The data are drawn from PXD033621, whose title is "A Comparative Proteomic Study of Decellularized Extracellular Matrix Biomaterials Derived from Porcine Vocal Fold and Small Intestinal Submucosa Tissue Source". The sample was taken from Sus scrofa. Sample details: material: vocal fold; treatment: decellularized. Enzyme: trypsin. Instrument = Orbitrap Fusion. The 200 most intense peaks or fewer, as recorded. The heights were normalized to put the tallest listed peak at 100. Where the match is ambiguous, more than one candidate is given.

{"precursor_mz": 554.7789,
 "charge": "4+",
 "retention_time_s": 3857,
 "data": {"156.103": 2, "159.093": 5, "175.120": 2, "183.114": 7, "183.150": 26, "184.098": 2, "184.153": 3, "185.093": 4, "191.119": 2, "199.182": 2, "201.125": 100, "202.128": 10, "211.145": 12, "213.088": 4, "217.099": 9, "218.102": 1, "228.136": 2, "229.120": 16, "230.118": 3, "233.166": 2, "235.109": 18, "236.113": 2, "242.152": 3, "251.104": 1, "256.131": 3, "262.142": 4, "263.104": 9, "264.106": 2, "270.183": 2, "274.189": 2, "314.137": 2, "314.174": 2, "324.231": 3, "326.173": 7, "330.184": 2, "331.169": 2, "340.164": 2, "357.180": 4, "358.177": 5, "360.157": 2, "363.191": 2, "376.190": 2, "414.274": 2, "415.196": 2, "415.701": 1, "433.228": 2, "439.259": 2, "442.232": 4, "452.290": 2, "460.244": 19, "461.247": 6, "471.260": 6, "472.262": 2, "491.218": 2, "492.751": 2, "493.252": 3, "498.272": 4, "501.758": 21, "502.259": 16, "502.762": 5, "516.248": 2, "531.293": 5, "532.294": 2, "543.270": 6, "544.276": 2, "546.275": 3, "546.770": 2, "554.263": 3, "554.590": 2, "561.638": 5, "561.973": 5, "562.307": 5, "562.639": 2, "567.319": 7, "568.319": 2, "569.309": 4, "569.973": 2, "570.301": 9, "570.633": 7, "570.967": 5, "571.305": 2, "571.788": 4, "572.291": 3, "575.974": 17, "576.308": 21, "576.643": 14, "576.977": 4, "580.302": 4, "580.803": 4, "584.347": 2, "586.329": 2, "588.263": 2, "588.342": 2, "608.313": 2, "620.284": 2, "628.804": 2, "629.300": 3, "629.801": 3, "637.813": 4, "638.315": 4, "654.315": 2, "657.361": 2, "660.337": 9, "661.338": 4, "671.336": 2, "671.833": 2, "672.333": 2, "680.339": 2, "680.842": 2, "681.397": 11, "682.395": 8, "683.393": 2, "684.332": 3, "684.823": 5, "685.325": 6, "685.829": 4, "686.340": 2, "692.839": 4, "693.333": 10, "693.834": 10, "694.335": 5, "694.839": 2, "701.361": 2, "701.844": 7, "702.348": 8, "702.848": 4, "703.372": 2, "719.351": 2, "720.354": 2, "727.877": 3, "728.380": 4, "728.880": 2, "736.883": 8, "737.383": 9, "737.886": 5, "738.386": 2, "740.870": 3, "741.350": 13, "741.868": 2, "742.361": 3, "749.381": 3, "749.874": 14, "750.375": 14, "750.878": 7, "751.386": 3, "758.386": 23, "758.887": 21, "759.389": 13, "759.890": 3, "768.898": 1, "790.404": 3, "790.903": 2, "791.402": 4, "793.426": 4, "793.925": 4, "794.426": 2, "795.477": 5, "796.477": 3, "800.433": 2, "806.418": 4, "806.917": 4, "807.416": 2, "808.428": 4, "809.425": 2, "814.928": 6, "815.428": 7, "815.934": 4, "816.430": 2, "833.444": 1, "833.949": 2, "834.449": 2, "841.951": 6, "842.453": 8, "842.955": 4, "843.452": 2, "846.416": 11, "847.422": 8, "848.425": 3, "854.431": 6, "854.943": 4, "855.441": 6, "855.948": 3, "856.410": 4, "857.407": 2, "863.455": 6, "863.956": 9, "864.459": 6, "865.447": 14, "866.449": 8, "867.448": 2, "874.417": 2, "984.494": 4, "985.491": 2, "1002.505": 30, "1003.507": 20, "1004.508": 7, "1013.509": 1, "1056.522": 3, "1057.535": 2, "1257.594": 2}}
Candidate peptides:
* DLFDPIIQDR[Deamidated]HGGYKPTDK | 90%
Mass error: -2.0 ppm | Bond coverage: 15 of 18 | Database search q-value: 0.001 | Protein's organism: Sus scrofa
Assigned peaks: 201.125 a(2)+, 1002.505 y(9)+, 183.150 internal PI-CO, 758.386 y(13)++, 501.758 y(9)++, 758.887 y(13)++ M+1, 576.308 y(15)+++ M+1, 1003.507 y(9)+ M+1, 460.244 y(4)+, 235.109 internal FD-CO, 575.974 y(15)+++, 229.120 b(2)+, 502.259 y(9)++ M+1, 749.874 y(13)-NH3++, 576.643 y(15)+++ M+2, 865.447 y(8)+, 750.375 y(13)-NH3++ M+1, 759.389 y(13)++ M+2, 211.145 internal PI, 693.333 y(12)-NH3++, 202.128 a(2)+ M+1, 693.834 y(12)-NH3++ M+1, 863.956 y(15)++ M+1, 263.104 internal FD, 866.449 y(8)+ M+1, 702.348 y(12)++ M+1, 326.173 internal DPI, 750.878 y(13)-NH3++ M+2, 701.844 y(12)++, 815.428 y(14)++ M+1, 567.319 internal PIIQD, 1004.508 y(9)+ M+2, 863.455 y(15)++, 814.928 y(14)++, 864.459 y(15)++ M+2, 461.247 y(4)+ M+1, 358.177 b(3)-H2O+, 502.762 y(9)++ M+2, 694.335 y(12)-NH3++ M+2, 806.917 y(14)-NH3++ M+1, 213.088 internal DP, 637.813 y(11)++, 442.232 y(4)-H2O+, 791.402 y(7)-NH3+, 580.302 y(10)++, 580.803 y(10)++ M+1, 815.934 y(14)++ M+2, 806.418 y(14)-NH3++, 638.315 y(11)++ M+1, 692.839 y(12)-H2O++, 262.142 y(2)+, 576.977 y(15)+++ M+3, 808.428 y(7)+, 984.494 y(9)-H2O+, 702.848 y(12)++ M+2, 357.180 internal IQD, 185.093 internal DP-CO, 571.788 y(10)-NH3++, 242.152 internal IQ, 629.300 y(11)-NH3++, 759.890 y(13)++ M+3, 324.231 internal PII, 184.153 internal PI-CO M+1, 749.381 y(13)-H2O++, 751.386 y(13)-NH3++ M+3, 572.291 y(10)-NH3++ M+1, 629.801 y(11)-NH3++ M+1, 588.342 y(5)+, 867.448 y(8)+ M+2, 360.157 internal FDP, 807.416 y(14)-NH3++ M+2, 491.218 b(4)+, 236.113 internal FD-CO M+1, 376.190 b(3)+, 568.319 internal PIIQD M+1, 492.751 y(9)-H2O++, 433.228 y(8)++, 264.106 internal FD M+1, 439.259 internal DPII, 985.491 y(9)-H2O+ M+1, 701.361 b(6)+, 314.137 internal PTD, 452.290 internal PIIQ, 816.430 y(14)++ M+3, 1257.594 y(11)-NH3+, 694.839 y(12)-NH3++ M+3, 809.425 y(7)+ M+1, 628.804 y(11)-H2O++, 363.191 y(3)+